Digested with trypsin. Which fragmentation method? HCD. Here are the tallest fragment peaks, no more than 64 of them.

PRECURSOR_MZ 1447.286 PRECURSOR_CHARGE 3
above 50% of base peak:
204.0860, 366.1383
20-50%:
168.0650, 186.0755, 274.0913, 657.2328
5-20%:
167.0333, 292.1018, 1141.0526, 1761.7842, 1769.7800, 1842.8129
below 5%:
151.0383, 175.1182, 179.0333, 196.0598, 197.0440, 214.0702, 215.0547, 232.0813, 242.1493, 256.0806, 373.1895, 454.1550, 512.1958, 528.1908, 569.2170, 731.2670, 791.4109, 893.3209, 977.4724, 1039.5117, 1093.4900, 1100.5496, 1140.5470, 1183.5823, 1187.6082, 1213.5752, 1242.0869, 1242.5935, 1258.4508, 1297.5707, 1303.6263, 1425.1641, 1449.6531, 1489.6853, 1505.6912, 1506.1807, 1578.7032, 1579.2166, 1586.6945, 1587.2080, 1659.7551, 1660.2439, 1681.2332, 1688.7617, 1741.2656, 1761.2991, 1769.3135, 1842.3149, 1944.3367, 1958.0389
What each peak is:
175.1182: y1 +R
1100.5496: y10
242.1493: b2 +IQ
373.1895: b3 +M
791.4109: b7
977.4724: b9 +GE
1187.6082: b11 +PL
168.0650: oxonium HexNAc-2H2O
186.0755: oxonium HexNAc-H2O
204.0860: oxonium HexNAc
274.0913: oxonium NeuAc-H2O
292.1018: oxonium NeuAc
366.1383: oxonium HexHexNAc
512.1958: oxonium HexHexNAcFuc
528.1908: oxonium Hex2HexNAc
657.2328: oxonium HexHexNAcNeuAc
1140.5470: Y1++
1213.5752: Y1+Fuc++
1242.0869: Y2++
1141.0526: Y1++ isotope
1242.5935: Y2++ isotope
Suggested sequence: IQMLSFAGEPLPQN(HexNAc5Hex5Fuc1NeuAc1)SSMAR (confidence 0.90)
Mods: an N-glycan of composition HexNAc5Hex5Fuc1NeuAc1 on N14 | Monoisotopic mass: 4338.8275 Da | Explained intensity: 78% | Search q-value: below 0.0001 | Measured neutral mass: 4338.836 Da | Stretches of unproven order: I1-Q2, L4-A7, G8-E9, P10-L11, P12-A18